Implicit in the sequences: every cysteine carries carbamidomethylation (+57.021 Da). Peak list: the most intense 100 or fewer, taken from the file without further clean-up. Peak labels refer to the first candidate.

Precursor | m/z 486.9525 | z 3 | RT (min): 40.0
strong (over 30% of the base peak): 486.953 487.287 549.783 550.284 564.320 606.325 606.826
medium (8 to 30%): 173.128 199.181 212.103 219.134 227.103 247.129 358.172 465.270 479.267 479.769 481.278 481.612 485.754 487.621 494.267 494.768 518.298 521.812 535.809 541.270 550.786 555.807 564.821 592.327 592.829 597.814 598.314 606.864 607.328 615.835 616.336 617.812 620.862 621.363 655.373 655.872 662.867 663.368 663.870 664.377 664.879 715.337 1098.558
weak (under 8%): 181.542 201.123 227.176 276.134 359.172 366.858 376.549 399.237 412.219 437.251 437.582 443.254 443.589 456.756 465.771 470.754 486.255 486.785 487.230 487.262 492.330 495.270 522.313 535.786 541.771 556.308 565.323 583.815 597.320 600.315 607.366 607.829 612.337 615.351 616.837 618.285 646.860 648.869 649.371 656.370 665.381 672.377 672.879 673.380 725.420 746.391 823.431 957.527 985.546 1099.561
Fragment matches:
219.134: y2 +SI
492.330: b4
957.527: b8
479.267: b8²⁺
535.809: b9²⁺ +I
564.320: b10²⁺ +G
620.862: b11²⁺ +I
201.123: y2-H2O
470.754: b8-NH3²⁺
555.807: b10-NH3²⁺
655.373: b12-H2O²⁺
481.278: precursor-NH3³⁺
486.953: precursor³⁺
479.769: b8²⁺ iso1
481.612: precursor-NH3³⁺ iso1
487.287: precursor³⁺ iso1
487.621: precursor³⁺ iso2
556.308: b10-NH3²⁺ iso1
564.821: b10²⁺ iso1
565.323: b10²⁺ iso2
621.363: b11²⁺ iso1
655.872: b12-H2O²⁺ iso1
656.370: b12-H2O²⁺ iso2
Assignment: KILHVDNHIGISI - 0.99
Chemical formula: C66H111N19O18
Theoretical neutral mass: 1457.8354 Da
Precursor mass error: +0.2 ppm
Intensity explained: 27%
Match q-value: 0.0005
From protein: Proteasome subunit alpha type-1 (PSMA1, P25786)
Location: 62-74
Protein's organism: Homo sapiens
Peptide ends: one end was not made by the enzyme
Residues whose order the peaks leave open: K1-H4, V5-H8, S12-I13

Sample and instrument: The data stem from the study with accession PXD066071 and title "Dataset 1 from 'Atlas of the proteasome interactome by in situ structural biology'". The sample is from Homo sapiens. In situ photo-crosslinking (SDA, UV) of HCT116 cells with a tagged proteasome subunit, followed by pull-down and crosslinking mass spectrometry to map proteasome interactions. These runs are size-exclusion fractions of enriched crosslinked peptides from the 26S proteasome, measured with a BoxCar method. Sample details: treatment: in situ SDA crosslinking with UV; fraction: SEC fraction 10. Protease: trypsin. Instrument used: Orbitrap Eclipse.